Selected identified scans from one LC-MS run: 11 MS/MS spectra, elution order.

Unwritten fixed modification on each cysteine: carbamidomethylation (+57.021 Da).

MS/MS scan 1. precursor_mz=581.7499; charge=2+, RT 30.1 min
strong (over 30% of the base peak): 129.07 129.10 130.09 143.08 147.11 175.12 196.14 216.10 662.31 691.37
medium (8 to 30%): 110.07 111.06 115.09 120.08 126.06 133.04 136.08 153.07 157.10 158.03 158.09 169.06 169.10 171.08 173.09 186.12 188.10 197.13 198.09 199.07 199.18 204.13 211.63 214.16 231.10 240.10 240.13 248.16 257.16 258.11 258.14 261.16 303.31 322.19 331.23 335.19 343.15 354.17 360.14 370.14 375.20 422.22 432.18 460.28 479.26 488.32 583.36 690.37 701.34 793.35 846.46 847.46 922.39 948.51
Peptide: CSTNFMSSTK (0.90)
Peaks accounted for:
* 120.08 = immonium F
* 129.10 = y1-H2O
* 130.09 = y1-NH3
* 133.04 = a1
* 147.11 = y1
* 248.16 = y2
* 335.19 = y3
* 422.22 = y4
Likely also present: NTTGVTEEALK (2+), giving b2 216.10, y3 331.23, y4 460.28, y6 690.37, y8 846.46

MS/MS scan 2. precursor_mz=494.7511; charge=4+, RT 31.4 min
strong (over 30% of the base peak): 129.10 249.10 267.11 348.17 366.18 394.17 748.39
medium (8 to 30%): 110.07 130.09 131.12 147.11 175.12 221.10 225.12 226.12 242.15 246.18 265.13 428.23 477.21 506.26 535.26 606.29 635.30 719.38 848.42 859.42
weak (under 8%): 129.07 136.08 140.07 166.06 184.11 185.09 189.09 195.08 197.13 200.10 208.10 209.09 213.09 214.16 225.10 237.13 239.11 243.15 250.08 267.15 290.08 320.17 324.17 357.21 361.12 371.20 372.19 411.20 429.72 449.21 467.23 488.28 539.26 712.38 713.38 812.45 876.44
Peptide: NKQGLETDNKELACEVK (0.90)
Peaks accounted for:
* 129.10 = y1-H2O
* 130.09 = y1-NH3
* 147.11 = y1
* 226.12 = b2-NH3
* 243.15 = b2
* 246.18 = y2
* 357.21 = y3-H2O
* 371.20 = b3
* 411.20 = b4-NH3
* 428.23 = b4
* 535.26 = y4
* 606.29 = y5
* 719.38 = y6
* 848.42 = y7

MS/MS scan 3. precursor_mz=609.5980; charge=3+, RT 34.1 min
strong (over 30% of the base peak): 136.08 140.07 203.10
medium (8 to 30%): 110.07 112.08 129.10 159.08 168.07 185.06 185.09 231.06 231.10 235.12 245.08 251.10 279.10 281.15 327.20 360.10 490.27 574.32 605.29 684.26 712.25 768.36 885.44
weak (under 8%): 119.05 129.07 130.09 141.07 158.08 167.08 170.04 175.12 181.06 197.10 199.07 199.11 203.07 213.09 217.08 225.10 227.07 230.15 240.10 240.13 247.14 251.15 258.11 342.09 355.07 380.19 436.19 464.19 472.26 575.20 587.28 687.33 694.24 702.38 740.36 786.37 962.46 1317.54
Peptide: TEDDEQSHPTKYDYV (0.90)
Peaks accounted for:
* 110.07 = immonium H
* 136.08 = immonium Y
* 203.10 = a2
* 213.09 = b2-H2O
* 231.10 = b2
* 281.15 = y2
* 327.20 = int(PTK)
* 342.09 = int(EDD-H2O)
* 360.10 = int(EDD)
* 490.27 = int(PTKY)
* 605.29 = int(PTKYD)
* 687.33 = y5
* 768.36 = int(PTKYDY)
* 885.44 = y7

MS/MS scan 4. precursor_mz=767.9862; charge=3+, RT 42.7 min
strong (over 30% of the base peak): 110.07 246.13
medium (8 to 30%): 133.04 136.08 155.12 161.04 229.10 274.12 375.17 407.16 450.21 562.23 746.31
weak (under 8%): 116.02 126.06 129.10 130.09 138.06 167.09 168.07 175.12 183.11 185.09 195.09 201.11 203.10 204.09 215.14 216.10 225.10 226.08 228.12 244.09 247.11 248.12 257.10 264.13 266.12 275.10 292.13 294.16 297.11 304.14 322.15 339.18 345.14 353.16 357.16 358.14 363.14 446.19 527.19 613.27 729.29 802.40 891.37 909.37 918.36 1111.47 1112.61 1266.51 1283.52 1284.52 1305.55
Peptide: CLTTNEYDGHTTYPSHQYD (0.90)
Peaks accounted for:
* 110.07 = immonium H
* 133.04 = a1
* 136.08 = immonium Y
* 167.09 = int(GH-CO)
* 185.09 = int(PS)
* 195.09 = int(GH)
* 203.10 = int(TT)
* 215.14 = int(LT)
* 216.10 = int(TN)
* 225.10 = int(SH)
* 226.08 = int(NE-H2O)
* 244.09 = int(NE)
* 246.13 = a2
* 264.13 = int(QY-CO)
* 266.12 = int(HQ)
* 274.12 = b2
* 292.13 = int(QY)
* 297.11 = y2
* 304.14 = int(PSH-H2O)
* 322.15 = int(PSH)
* 345.14 = int(TNE)
* 353.16 = int(SHQ)
* 357.16 = b3-H2O
* 375.17 = b3
* 407.16 = y3-H2O
* 446.19 = y7-H2O++
* 450.21 = int(PSHQ)
* 562.23 = y4
* 613.27 = int(PSHQY)
* 729.29 = y6-NH3
* 746.31 = y6
* 891.37 = y7-H2O
* 909.37 = y7
* 1111.47 = y9
* 1305.55 = y11

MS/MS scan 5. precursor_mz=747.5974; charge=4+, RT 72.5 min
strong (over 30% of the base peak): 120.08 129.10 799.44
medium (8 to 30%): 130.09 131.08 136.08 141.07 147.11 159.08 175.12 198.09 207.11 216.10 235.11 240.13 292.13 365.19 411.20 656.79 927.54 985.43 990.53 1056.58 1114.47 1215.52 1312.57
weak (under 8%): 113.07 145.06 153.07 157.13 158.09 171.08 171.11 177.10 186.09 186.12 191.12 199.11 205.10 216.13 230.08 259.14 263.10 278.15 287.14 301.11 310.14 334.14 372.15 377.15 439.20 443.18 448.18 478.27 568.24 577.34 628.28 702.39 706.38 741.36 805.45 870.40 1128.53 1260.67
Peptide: ASGAFDNAAMSKECQDEGKGQVEVLSMK (0.90)
Peaks accounted for:
* 120.08 = immonium F
* 129.10 = y1-H2O
* 130.09 = y1-NH3
* 131.08 = a2
* 141.07 = b2-H2O
* 147.11 = y1
* 159.08 = b2
* 198.09 = b3-H2O
* 216.10 = b3
* 259.14 = a4
* 278.15 = y2
* 287.14 = b4
* 301.11 = int(DNA)
* 334.14 = int(AFD)
* 365.19 = y3
* 372.15 = int(DNAA)
* 377.15 = int(FDN)
* 448.18 = int(AFDN)
* 478.27 = y4
* 577.34 = y5
* 706.38 = y6
* 805.45 = y7
* 990.53 = y9

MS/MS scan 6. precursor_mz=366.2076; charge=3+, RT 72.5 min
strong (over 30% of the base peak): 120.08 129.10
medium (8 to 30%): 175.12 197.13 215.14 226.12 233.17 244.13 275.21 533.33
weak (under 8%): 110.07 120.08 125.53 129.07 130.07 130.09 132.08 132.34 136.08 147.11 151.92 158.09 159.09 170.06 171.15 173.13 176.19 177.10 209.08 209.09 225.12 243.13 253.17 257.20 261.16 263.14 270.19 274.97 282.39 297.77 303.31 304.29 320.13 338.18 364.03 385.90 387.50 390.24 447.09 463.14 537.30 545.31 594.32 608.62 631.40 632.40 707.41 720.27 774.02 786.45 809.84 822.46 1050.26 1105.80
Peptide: FIEIGFDKK (0.99)
Peaks accounted for:
* 120.08 = immonium F
* 129.10 = y1-H2O
* 130.09 = y1-NH3
* 147.11 = y1
* 233.17 = a2
* 257.20 = y2-H2O
* 261.16 = b2
* 275.21 = y2
* 320.13 = int(GFD)
* 390.24 = y3
* 537.30 = y4
* 594.32 = y5
* 707.41 = y6

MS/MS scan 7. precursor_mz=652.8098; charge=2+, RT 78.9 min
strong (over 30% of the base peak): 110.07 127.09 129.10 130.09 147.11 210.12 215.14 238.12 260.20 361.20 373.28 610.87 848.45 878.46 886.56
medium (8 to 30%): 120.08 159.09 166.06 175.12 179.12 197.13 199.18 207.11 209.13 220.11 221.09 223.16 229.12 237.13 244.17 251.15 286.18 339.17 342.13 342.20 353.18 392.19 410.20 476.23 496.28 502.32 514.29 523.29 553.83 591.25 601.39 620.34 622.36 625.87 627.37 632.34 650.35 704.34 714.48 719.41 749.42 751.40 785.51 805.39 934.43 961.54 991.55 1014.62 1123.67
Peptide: ELQETLDDWR (0.90)
Peaks accounted for:
* 159.09 = immonium W
* 175.12 = y1
* 215.14 = a2
* 353.18 = b3-H2O
* 361.20 = y2
* 476.23 = y3
* 591.25 = y4
* 704.34 = y5
* 805.39 = y6
* 934.43 = y7

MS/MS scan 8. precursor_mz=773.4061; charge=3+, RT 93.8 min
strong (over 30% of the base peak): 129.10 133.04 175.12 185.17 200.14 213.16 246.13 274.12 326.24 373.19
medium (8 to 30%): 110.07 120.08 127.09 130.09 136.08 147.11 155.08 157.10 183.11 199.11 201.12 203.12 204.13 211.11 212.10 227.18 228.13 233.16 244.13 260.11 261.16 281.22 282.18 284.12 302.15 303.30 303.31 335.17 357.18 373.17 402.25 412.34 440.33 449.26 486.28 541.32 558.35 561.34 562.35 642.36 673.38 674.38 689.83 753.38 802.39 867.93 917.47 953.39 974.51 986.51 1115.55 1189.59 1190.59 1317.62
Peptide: IVCLVLDKSGSMLNDDRLNR (0.90)
Peaks accounted for:
* 133.04 = immonium C(cam)
* 175.12 = y1
* 185.17 = a2
* 213.16 = b2
* 326.24 = int(LVL)
* 373.19 = b3
* 402.25 = y3
* 486.28 = b4
* 541.32 = y4-NH3
* 558.35 = y4
* 673.38 = y5
* 753.38 = y13++
* 802.39 = y14-NH3++

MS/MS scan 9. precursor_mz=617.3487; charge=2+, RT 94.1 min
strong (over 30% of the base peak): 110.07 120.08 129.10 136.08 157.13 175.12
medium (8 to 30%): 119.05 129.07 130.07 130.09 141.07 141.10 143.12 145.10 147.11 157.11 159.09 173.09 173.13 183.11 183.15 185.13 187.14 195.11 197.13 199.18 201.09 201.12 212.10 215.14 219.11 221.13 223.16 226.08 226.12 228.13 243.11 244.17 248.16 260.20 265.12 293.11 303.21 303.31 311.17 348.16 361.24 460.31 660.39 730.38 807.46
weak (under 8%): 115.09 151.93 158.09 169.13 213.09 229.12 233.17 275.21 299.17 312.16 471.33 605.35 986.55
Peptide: AINQFAEVLTK (0.99)
Peaks accounted for:
* 120.08 = immonium F
* 129.10 = y1-H2O
* 130.09 = y1-NH3
* 147.11 = y1
* 157.13 = a2
* 185.13 = b2
* 248.16 = y2
* 299.17 = b3
* 348.16 = int(FAE)
* 361.24 = y3
* 460.31 = y4
* 660.39 = y6
* 807.46 = y7

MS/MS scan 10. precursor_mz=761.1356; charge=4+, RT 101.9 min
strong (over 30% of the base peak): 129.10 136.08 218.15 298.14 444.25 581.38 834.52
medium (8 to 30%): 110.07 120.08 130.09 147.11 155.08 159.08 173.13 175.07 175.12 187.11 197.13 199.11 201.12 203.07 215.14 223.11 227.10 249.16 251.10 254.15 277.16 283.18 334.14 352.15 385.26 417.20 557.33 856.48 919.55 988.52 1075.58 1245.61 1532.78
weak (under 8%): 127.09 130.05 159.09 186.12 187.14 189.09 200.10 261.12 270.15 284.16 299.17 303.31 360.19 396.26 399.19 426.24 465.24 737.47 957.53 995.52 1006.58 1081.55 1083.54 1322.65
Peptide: DSITSYLTGEPGKIEANGNHTAEVIPEAK (0.90)
Peaks accounted for:
* 110.07 = immonium H
* 129.10 = y1-H2O
* 130.09 = y1-NH3
* 136.08 = immonium Y
* 147.11 = y1
* 175.07 = a2
* 201.12 = y2-NH3
* 203.07 = b2
* 218.15 = y2
* 283.18 = int(PGK)
* 298.14 = b3-H2O
* 334.14 = int(TSY-H2O)
* 352.15 = int(TSY)
* 396.26 = int(PGKI)
* 399.19 = b4-H2O
* 417.20 = b4
* 426.24 = y4-H2O
* 444.25 = y4
* 465.24 = int(ITSY)
* 557.33 = y5
* 856.48 = y8
* 957.53 = y9

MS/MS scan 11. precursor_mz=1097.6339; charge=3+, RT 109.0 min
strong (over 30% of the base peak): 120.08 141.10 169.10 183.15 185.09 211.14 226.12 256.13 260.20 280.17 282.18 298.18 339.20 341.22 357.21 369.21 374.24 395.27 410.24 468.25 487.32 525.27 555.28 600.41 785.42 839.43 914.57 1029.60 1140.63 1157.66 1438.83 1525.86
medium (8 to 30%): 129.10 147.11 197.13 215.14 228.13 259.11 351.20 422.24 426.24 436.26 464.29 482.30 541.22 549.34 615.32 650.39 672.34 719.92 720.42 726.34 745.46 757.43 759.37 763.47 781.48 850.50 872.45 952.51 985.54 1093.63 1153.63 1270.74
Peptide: LTTAPIALSPGALEFGLLSPAIQDSNILLNLK (0.90)
Peaks accounted for:
* 120.08 = immonium F
* 129.10 = y1-H2O
* 141.10 = int(AP-CO)
* 147.11 = y1
* 169.10 = int(AP)
* 183.15 = int(PI-CO)
* 185.09 = int(SP)
* 197.13 = b2-H2O
* 211.14 = int(PI)
* 215.14 = b2
* 226.12 = int(PGA)
* 228.13 = int(NI)
* 256.13 = int(SPA)
* 260.20 = y2
* 282.18 = int(API)
* 298.18 = b3-H2O
* 339.20 = int(PGAL)
* 341.22 = int(NIL)
* 357.21 = y3-NH3
* 369.21 = b4-H2O
* 374.24 = y3
* 395.27 = int(PIAL)
* 410.24 = int(PAIQ)
* 468.25 = int(PGALE)
* 482.30 = int(PIALS)
* 487.32 = y4
* 525.27 = int(PAIQD)
* 600.41 = y5
* 615.32 = int(PGALEF)
* 650.39 = b7-H2O
* 719.92 = y13++
* 720.42 = y13++ iso1
* 763.47 = b8-H2O
* 781.48 = b8
* 850.50 = b9-H2O
* 914.57 = y8
* 1029.60 = y9
* 1093.63 = b12
* 1140.63 = y10-NH3
* 1157.66 = y10
* 1270.74 = y11
* 1438.83 = y13
* 1525.86 = y14

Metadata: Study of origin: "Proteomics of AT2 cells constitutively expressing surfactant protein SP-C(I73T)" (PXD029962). The sample comes from Mus musculus. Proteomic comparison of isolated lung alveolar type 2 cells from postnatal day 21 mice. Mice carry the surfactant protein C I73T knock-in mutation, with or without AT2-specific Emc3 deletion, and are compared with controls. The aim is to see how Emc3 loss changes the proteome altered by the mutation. Conditions of this sample: strain: C57BL/6J; material: isolated lung alveolar type 2 cells; genotype: Sftpc I73T knock-in (I73T/CreERT). Protein digestion was performed with trypsin. MS2 spectra: HCD, acquired on Q Exactive HF.